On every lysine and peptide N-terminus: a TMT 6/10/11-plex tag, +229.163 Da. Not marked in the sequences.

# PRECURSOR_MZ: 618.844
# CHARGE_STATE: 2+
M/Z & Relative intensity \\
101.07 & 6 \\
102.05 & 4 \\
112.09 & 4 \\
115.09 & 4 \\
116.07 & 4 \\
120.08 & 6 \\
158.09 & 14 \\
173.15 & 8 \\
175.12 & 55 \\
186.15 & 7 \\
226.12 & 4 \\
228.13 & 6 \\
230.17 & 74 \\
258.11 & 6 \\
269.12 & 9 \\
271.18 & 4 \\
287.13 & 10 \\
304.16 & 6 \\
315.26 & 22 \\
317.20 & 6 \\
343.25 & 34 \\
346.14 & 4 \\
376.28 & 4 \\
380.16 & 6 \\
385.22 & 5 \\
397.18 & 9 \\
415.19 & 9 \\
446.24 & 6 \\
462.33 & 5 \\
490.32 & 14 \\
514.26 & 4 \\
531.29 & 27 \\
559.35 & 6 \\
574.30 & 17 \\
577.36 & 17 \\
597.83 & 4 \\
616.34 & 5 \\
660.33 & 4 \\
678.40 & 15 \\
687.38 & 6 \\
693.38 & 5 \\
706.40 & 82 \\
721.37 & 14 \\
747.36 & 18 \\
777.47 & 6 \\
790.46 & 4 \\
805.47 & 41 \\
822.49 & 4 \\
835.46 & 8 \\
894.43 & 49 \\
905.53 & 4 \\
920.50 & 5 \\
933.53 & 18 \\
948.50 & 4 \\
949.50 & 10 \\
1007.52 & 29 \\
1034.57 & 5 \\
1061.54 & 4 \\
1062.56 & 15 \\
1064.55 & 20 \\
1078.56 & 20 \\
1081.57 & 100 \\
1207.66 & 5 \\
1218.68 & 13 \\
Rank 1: LFSEVQER [99%]
Modifications: only the fixed ones; Chemical formula: C52[13C]4H90N13[15N]O17; Monoisotopic mass: 1235.6713 Da; Explained intensity: 63%; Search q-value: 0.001; From protein: RNA cytidine acetyltransferase (NAT10, A0A8C0P9F5); Precursor neutral mass: 1235.673 Da; Order not fixed by the main ion series: none
Peak annotations:
| m/z | ion |
|---|---|
| 101.07 | Q immonium |
| 102.05 | E immonium |
| 112.09 | R-NH3 immonium |
| 120.08 | F immonium |
| 158.09 | y1-NH3 |
| 175.12 | y1 |
| 228.13 | internal VQ |
| 230.17 | whole tag |
| 258.11 | internal QE |
| 287.13 | y2-NH3 |
| 304.16 | y2 |
| 315.26 | a1 |
| 343.25 | b1 |
| 415.19 | y3-NH3 |
| 462.33 | a2 |
| 490.32 | b2 |
| 514.26 | y4-NH3 |
| 531.29 | y4 |
| 559.35 | b3-H2O |
| 577.36 | b3 |
| 660.33 | y5 |
| 678.40 | a4 |
| 706.40 | b4 |
| 747.36 | y6 |
| 777.47 | a5 |
| 805.47 | b5 |
| 894.43 | y7 |
| 905.53 | a6 |
| 933.53 | b6 |
| 1034.57 | a7 |
| 1062.56 | b7 |

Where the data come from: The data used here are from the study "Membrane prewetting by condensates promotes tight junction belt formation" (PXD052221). Species of origin: Canis lupus familiaris. Sample details: strain: MDCK-II. Peptides were generated by digestion with trypsin. Source instrument: Orbitrap Fusion Lumos.